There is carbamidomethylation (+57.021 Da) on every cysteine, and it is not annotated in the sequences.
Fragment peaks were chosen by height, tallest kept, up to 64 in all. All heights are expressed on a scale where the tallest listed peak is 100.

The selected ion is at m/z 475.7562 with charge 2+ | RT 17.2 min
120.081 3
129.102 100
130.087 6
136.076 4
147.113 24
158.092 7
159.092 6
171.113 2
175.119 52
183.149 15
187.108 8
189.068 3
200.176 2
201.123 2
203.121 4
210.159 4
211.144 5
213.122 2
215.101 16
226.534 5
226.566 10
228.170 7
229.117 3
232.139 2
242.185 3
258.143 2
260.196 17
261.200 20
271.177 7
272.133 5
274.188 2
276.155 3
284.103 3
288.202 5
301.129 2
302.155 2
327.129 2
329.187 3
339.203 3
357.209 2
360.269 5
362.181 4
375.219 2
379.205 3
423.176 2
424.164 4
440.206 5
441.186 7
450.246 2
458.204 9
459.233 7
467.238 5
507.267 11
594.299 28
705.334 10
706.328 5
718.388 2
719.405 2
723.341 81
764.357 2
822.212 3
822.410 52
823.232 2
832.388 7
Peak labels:
ion	m/z
y1 +R	175.119
y2 +G	232.139
y3 +F	379.205
y4 +A	450.246
y5 +G	507.267
y6 +S	594.299
y7 +E	723.341
y8 +V	822.410
b2 +KV	228.170
b3 +E	357.209
y1-NH3	158.092
y7-H2O	705.334
b2-H2O	210.159
b2-NH3	211.144
b3-H2O	339.203
a2	200.176
parent-NH3²⁺	467.238
int. VE-CO	201.123
int. VE	229.117
F immonium	120.081
Rank 1: KVESGAFGR
Estimated confidence: 0.99
Modifications: none | Precursor mass error: -0.3 ppm | Explained intensity: 45% | Bond coverage: 8 of 8 | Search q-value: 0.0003 | Species: Fervidobacterium pennivorans | Residues the ladder does not order: none

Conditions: The sample comes from Fervidobacterium pennivorans DSM 9078. Sample details: strain: DSM 9078; genome: CP003260. Protein cleavage by trypsin. The experiment used Orbitrap Exploris 480 as its mass spectrometer.